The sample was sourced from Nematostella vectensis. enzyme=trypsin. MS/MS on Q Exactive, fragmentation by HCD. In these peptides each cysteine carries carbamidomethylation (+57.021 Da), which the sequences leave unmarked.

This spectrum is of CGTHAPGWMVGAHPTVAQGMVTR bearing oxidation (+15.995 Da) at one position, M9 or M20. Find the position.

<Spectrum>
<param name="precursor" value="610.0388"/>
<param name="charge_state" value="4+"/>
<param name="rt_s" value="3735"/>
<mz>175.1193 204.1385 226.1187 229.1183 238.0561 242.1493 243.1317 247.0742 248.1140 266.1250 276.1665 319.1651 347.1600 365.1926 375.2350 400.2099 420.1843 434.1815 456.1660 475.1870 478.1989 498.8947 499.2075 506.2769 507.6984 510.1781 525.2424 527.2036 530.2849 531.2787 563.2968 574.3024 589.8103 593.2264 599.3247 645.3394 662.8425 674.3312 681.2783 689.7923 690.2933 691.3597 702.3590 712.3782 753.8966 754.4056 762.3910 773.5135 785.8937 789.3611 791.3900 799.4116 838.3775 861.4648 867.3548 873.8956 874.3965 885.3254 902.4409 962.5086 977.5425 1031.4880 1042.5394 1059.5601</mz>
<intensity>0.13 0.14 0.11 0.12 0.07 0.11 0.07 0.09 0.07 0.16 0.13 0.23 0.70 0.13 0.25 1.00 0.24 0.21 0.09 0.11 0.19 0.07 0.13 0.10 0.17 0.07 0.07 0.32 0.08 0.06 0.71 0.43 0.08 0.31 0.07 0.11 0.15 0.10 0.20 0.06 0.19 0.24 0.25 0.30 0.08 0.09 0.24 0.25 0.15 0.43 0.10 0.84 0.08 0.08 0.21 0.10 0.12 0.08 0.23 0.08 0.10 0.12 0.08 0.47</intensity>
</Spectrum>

ion(s): y5 at 563.2968, y14^2 at 712.3782 and y10 at 1059.5601 | fits: M9 | does not fit: M20. The peptide is CGTHAPGWM[Oxidation]VGAHPTVAQGMVTR; the site is M9.

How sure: secure, 99%
Matched peaks: 175.1193 is y1; 276.1665 is y2; 375.2350 is y3; 506.2769 is y4; 563.2968 is y5; 691.3597 is y6; 762.3910 is y7; 861.4648 is y8; 962.5086 is y9; 1059.5601 is y10; 530.2849 is y10^2; 662.8425 is y13^2; 712.3782 is y14^2; 785.8937 is y15^2; 456.1660 is b4; 527.2036 is b5; 681.2783 is b7; 867.3548 is b8; 434.1815 is b8^2; 507.6984 is b9^2; 689.7923 is b13^2; 838.3775 is b16^2; 873.8956 is b17^2; 674.3312 is y6-NH3; 1042.5394 is y10-NH3; 589.8103 is y11-H2O^2; 753.8966 is y15-CH4SO^2; 499.2075 is a5; 226.1187 is internal APG; 266.1250 is internal GAH; 365.1926 is internal VGAH; 874.3965 is b17^2 isotope